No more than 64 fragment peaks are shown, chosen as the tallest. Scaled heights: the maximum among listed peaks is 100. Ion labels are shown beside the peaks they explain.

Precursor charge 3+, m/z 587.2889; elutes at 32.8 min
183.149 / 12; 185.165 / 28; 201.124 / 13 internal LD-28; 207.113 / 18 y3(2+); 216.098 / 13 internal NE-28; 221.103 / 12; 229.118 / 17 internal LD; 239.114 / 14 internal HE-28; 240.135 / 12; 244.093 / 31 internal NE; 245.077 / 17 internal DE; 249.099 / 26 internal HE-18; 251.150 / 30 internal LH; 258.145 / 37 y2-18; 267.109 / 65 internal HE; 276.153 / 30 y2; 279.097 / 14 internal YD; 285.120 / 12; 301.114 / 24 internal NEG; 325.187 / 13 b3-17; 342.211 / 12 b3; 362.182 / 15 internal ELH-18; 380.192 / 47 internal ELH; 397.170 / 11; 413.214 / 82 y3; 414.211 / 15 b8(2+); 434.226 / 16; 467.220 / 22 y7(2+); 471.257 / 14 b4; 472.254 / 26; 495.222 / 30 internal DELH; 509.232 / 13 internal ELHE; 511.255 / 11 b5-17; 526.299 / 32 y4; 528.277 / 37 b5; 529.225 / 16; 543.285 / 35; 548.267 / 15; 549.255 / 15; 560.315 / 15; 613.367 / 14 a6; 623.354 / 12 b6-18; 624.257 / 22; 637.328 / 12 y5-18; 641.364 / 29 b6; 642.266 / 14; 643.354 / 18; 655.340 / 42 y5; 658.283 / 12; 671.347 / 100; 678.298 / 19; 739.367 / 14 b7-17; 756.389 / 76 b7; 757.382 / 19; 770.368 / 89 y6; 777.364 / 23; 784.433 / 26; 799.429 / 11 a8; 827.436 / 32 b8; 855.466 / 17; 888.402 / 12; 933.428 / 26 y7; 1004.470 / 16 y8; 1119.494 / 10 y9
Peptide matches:
* KVNEGLDAYDELHEK (almost certain, 99%)
Theoretical neutral mass: 1758.8424 Da | Measured neutral mass: 1758.845 Da | Stretches of unproven order: K1-N3, E14-K15

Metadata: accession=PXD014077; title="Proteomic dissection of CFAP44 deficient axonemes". organism=Leishmania mexicana MHOM/GT/2001/U1103. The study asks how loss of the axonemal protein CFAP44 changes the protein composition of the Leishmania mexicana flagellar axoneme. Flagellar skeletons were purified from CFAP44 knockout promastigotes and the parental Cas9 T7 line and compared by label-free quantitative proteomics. The sample: strain: MHOM/GT/2001/U1103 Cas9 T7; material: flagellar skeletons (axonemes) of promastigotes; genotype: parental (Cas9 T7); extract: detergent- and salt-insoluble flagellar skeleton fraction. Digest: trypsin. Instrument used: Q Exactive. Fragmentation used: HCD.